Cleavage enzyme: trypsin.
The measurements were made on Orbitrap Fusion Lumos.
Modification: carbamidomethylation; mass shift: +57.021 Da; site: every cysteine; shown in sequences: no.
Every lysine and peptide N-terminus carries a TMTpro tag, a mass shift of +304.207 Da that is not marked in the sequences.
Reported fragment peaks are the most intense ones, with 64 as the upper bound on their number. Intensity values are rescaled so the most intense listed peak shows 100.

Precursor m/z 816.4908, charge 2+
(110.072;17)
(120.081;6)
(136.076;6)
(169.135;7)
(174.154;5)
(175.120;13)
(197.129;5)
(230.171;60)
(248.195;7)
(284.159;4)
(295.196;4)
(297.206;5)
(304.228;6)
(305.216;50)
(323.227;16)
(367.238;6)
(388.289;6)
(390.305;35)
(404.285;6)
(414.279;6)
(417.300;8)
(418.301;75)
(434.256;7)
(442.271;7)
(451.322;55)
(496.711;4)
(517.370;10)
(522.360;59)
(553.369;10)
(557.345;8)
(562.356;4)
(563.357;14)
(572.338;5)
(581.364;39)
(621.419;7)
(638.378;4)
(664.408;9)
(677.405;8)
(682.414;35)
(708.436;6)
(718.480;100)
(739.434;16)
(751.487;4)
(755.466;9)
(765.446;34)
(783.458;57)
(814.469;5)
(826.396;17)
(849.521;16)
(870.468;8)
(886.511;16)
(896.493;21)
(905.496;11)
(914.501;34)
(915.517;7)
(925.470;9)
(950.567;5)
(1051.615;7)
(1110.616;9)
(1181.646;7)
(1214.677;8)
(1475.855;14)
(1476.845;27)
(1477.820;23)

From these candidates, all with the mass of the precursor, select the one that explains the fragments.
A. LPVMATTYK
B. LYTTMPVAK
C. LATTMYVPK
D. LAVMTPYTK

B. b and y ions with a match: 4 for A, 15 for B, 4 for C and 4 for D.

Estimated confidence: 0.99
What each peak is:
ion	m/z
y4	718.480
b1	418.301
y2	522.360
b4	783.458
y1	451.322
tag ion	305.216
b2	581.364
b3	682.414
a1	390.305
b4-H2O	765.446
b5	914.501
b5-H2O	896.493
y5	849.521
a5	886.511
b2-H2O	563.357
a2	553.369
a4	755.466
b3-H2O	664.408
b7	1110.616
y8	1214.677
b8	1181.646
y3	621.419
int. PV-CO	169.135
y7	1051.615
imm(Y)	136.076
y6	950.567
int. PV	197.129